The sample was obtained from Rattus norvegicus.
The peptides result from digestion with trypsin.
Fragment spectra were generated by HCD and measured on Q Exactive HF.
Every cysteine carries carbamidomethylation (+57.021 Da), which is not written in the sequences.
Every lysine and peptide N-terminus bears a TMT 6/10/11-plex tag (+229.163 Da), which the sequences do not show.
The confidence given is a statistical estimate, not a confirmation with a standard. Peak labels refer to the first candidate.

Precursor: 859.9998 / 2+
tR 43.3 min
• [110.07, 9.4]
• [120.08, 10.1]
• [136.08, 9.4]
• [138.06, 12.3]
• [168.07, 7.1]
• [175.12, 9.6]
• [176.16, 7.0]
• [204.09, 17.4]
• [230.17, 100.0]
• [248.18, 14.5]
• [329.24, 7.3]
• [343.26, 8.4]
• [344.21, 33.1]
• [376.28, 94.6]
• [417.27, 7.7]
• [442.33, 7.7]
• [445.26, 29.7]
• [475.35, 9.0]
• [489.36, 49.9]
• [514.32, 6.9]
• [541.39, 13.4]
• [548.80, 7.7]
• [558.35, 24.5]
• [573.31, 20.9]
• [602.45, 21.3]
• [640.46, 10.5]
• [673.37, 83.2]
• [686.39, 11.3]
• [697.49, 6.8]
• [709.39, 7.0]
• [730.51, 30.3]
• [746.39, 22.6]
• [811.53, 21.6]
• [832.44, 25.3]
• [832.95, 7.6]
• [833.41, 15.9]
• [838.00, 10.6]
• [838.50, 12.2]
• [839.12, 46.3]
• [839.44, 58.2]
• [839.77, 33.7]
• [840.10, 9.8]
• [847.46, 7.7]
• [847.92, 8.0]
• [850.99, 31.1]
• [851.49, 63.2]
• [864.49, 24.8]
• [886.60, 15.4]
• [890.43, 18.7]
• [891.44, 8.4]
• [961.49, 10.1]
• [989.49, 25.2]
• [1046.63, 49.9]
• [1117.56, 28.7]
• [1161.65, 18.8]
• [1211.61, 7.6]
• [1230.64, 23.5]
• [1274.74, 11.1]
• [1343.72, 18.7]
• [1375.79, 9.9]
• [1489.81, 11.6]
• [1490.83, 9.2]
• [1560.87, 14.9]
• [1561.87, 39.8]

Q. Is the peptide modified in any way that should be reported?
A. No, there is none to report.

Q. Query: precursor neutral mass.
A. The expression (m/z − 1.00728) × 2 evaluates to 1717.985 Da.

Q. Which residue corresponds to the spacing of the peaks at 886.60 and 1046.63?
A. Spacing 160.03 -> cysteine (C) with carbamidomethylation, residue mass 160.03.

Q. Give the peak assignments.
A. y1 (376.28); y2 (489.36); y3 (602.45); y4 (730.51); y6 (886.60); y7 (1046.63); y8 (1161.65); y9 (1274.74); y10 (1375.79); b1 (344.21); b2 (445.26); b3 (558.35); b4 (673.37); b5 (833.41); b6 (890.43); b7 (989.49); b8 (1117.56); b9 (1230.64); b10 (1343.72); a2 (417.27); parent-H2O++ (850.99); parent-NH3++ (851.49); intact tag (230.17)

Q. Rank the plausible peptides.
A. {"NTLDCGVQILK": "very strong"}

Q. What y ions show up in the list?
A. y1, y2, y3, y4, y6, y7, y8, y9 and y10.

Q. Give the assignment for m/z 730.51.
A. Identity of m/z 730.51: y4 - the last 4 residues (QILK), charge 1+.